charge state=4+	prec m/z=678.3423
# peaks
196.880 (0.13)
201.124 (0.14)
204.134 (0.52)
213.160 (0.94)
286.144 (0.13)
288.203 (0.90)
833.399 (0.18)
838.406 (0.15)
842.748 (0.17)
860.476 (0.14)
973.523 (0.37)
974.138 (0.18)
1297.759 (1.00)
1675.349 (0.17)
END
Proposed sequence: VLTTVGHEVTPSDNGREGLAMINDGK
Confidence in the match: 60%
Next best: none
Observed mass: 2709.340 Da
Annotated peaks:
y2: 204.134
b2: 213.160
y24+++: 833.399

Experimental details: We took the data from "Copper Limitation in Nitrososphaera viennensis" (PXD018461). Taxonomy: Nitrososphaera viennensis EN76. Experimental condition: strain: EN76; material: cells; treatment: copper limitation (TETA chelator); time: 13 days; extract: TRIzol protein extract. The proteins had been digested by trypsin. Note that the instrument was Q Exactive Plus. Processing: isotope clusters collapsed and converted to charge 1; other peaks left as measured.